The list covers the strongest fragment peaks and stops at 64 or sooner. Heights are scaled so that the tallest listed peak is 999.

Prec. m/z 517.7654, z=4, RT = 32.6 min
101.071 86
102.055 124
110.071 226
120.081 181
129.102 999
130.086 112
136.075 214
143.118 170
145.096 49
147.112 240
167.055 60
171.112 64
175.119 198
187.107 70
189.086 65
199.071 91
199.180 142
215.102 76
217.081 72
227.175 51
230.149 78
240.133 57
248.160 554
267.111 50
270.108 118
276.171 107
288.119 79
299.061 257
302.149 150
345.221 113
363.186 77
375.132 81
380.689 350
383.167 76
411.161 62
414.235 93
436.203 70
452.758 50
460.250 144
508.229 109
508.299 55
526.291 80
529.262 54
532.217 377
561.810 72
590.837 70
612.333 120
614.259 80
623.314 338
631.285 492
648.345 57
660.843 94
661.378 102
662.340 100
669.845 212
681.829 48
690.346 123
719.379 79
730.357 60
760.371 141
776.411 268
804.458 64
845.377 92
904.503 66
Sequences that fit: {"KQC(cam)DVVDTAFKN(deam)GLKDTK": "99%"}
Precursor mass error: +0.9 ppm | Explained intensity: 54% | Protein: Tektin-1 (TEKT1, Q969V4) | Protein positions: 255-272 | Taxon: Homo sapiens
Fragment ions:
| m/z | ion |
|---|---|
| 101.071 | imm(Q) |
| 120.081 | b2-H2O++ |
| 129.102 | y1-H2O |
| 130.086 | y1-NH3 |
| 147.112 | y1 |
| 230.149 | y2-H2O |
| 240.133 | b2-NH3 |
| 248.160 | y2 |
| 270.108 | int. DTA-H2O |
| 288.119 | int. DTA |
| 363.186 | y3 |
| 375.132 | int. C(cam)DV |
| 414.235 | int. KN(deam)GL |
| 452.758 | y8++ |
| 526.291 | y9++ |
| 532.217 | b4 |
| 561.810 | y10++ |
| 612.333 | y11++ |
| 614.259 | b5-NH3 |
| 631.285 | b5 |
| 660.843 | y12-H2O++ |
| 661.378 | y6 |
| 669.845 | y12++ |
| 719.379 | y13++ |
| 730.357 | b6 |
| 776.411 | y7 |
| 845.377 | b7 |
| 904.503 | y8 |

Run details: Sample: Homo sapiens. The sample: material: ejaculated spermatozoa. Digested with trypsin. Fragmentation mode: HCD.